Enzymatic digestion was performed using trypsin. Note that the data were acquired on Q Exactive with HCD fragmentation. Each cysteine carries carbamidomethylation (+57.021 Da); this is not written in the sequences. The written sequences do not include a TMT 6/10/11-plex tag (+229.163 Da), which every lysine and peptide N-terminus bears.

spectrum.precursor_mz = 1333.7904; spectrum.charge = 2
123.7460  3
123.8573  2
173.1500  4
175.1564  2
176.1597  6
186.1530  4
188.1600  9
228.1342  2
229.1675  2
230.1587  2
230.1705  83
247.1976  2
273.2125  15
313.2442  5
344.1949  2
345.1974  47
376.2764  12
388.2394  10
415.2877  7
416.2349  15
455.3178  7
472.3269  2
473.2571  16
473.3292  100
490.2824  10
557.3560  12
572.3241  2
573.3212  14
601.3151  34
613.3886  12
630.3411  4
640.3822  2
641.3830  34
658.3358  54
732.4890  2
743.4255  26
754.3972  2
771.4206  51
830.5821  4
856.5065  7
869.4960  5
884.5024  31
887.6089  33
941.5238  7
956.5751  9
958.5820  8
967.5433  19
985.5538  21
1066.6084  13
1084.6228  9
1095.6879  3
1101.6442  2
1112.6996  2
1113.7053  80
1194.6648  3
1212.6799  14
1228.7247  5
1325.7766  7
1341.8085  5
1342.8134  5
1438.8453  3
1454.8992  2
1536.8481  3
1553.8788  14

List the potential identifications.
DAGQGLLTVQILDPEGKPK
Match confidence: firm
Alternatives: none close

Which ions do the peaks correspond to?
{"228.1342": "VQ internal", "230.1705": "cleaved tag", "345.1974": "b1", "376.2764": "y1", "388.2394": "a2", "415.2877": "GK internal", "416.2349": "b2", "455.3178": "y2-18", "473.2571": "b3", "473.3292": "y2", "573.3212": "a4", "601.3151": "b4", "630.3411": "a5", "641.3830": "PEGK internal", "658.3358": "b5", "743.4255": "a6", "754.3972": "b6-17", "771.4206": "b6", "830.5821": "y3", "856.5065": "a7", "884.5024": "b7", "887.6089": "y4", "967.5433": "b8-18", "985.5538": "b8", "1066.6084": "b9-18", "1084.6228": "b9", "1095.6879": "y6-18", "1113.7053": "y6", "1194.6648": "b10-18", "1212.6799": "b10", "1228.7247": "y7", "1341.8085": "y8", "1342.8134": "y8 M+1", "1438.8453": "b12", "1454.8992": "y9", "1536.8481": "b13-17", "1553.8788": "b13"}

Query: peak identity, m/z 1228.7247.
The ion y7 gives the peak at m/z 1228.7247; it corresponds to the last 7 residues (DPEGKPK), charge 1+.

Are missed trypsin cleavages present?
Count: 0.

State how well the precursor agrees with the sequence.
With a calculated m/z of 1333.7884, the error comes to +1.5 ppm.

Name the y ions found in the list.
y1, y2, y3, y4, y6, y7, y8 and y9.